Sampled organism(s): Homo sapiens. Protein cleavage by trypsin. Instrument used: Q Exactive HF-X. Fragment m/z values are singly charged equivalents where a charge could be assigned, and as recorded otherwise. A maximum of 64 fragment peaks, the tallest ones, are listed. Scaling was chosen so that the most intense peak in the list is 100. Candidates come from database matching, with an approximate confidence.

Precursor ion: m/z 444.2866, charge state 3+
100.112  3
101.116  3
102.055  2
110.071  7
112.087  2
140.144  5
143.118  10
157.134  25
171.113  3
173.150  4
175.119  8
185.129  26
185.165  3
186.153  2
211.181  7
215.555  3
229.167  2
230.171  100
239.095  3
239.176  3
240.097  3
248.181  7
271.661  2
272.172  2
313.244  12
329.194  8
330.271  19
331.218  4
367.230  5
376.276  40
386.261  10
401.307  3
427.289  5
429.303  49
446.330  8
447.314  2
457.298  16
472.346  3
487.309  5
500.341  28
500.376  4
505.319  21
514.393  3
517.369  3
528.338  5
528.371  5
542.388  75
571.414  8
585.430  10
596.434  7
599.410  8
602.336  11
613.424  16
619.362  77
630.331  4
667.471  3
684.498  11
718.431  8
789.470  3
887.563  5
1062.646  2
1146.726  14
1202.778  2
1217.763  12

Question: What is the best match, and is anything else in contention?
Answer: IAK[TMT6plex]AVNEK[TMT6plex] (very strong)

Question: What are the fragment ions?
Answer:
- 376.276: y1
- 505.319: y2
- 619.362: y3
- 718.431: y4
- 789.470: y5
- 1146.726: y6
- 1217.763: y7
- 185.129: b2
- 542.388: b3
- 613.424: b4
- 487.309: y2-H2O
- 602.336: y3-NH3
- 157.134: a2
- 514.393: a3
- 585.430: a4
- 143.118: AV-CO internal
- 171.113: AV internal
- 401.307: AK[TMT6plex]-CO internal
- 429.303: AK[TMT6plex] internal
- 500.341: AK[TMT6plex]A internal
- 528.371: K[TMT6plex]AV internal
- 599.410: AK[TMT6plex]AV internal
- 102.055: imm E
- 230.171: whole tag

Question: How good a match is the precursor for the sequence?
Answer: Calc. m/z 444.2868, error -0.5 ppm.

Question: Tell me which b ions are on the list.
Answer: b2, b3 and b4.